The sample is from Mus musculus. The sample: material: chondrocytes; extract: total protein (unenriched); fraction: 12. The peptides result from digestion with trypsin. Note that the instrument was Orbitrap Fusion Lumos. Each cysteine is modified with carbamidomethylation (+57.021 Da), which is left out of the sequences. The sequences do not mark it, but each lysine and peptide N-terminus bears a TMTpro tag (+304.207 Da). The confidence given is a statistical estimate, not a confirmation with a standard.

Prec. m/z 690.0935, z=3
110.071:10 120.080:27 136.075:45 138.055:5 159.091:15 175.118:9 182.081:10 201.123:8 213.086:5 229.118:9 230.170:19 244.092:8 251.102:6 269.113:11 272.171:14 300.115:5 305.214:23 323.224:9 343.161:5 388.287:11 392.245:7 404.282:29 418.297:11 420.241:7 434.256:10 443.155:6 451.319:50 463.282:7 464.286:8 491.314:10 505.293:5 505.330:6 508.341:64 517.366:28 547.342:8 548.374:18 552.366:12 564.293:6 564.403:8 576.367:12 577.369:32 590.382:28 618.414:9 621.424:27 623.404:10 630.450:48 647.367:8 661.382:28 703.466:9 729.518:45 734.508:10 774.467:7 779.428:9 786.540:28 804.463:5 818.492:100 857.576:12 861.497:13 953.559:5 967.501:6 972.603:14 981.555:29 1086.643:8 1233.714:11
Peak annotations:
imm F	120.080
int. GAD	244.092
intact tag	305.214
int. VGAD	343.161
b1	404.282
y1	451.319
y2-NH3	491.314
y2	508.341
b2	517.366
y3	621.424
b3	630.450
b4	729.518
y4	734.508
b5	786.540
b6	857.576
b7	972.603
b8	1086.643
b9	1233.714
Suggested sequence: VLLVGADNFTLLGK
Probability: 0.99
Modified residues: only the fixed ones
Mass error: -0.1 ppm
Matched intensity: 42%
Bond coverage: 13 of 13
Protein match: Large ribosomal subunit protein bL21m (Mrpl21, Q9D1N9)
Organism: Mus musculus
Order taken from the database: none